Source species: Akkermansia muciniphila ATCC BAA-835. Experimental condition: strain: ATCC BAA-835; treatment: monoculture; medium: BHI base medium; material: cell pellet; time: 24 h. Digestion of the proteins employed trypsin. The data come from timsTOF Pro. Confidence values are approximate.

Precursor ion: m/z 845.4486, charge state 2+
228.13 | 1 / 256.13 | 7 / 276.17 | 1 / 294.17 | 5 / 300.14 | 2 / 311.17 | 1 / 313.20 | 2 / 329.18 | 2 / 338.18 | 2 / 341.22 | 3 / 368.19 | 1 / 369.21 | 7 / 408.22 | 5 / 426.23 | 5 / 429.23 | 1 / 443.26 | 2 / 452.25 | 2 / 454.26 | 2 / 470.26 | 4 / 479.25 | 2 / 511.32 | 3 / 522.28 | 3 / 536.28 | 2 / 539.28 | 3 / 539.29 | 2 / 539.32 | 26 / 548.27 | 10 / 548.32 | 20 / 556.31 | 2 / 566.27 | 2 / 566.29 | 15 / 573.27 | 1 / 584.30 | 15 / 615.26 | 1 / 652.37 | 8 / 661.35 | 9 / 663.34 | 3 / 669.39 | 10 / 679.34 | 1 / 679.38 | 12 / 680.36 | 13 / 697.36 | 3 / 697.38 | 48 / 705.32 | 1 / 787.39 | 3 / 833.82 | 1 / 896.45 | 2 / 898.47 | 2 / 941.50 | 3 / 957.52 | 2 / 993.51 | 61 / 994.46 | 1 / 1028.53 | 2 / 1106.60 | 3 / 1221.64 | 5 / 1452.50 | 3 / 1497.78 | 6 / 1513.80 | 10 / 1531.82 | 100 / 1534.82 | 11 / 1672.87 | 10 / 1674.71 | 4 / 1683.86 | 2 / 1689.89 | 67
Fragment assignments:
228.13  a3
256.13  b3
338.18  y2
341.22  a4
369.21  b4
426.23  int. PITN
452.25  b5-H2O
470.26  b5
539.32  int. PITNI
548.32  y4
566.29  b6-H2O
584.30  b6
661.35  y11++
669.39  a7
679.38  b7-H2O
680.36  b7-NH3
697.38  b7
896.45  y7
941.50  b9
993.51  y8
1028.53  b10
1106.60  y9
1221.64  b12-H2O
1497.78  b14-H2O
1513.80  y13-H2O
1531.82  y13
1689.89  precursor
Sequence: SAPITNIPFSNPLYR
P(correct): 99%
Calculated mass: 1688.8886 Da
Precursor mass error: -3.5 ppm
Explained intensity: 80%
Bonds covered: 11 of 14
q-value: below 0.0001
Protein: Sugar transferase (Amuc_2080, B2UPB8)
Protein positions: 2-16
Organism: Akkermansia muciniphila
Stretches of unproven order: S1-A2, P12-L13, Y14-R15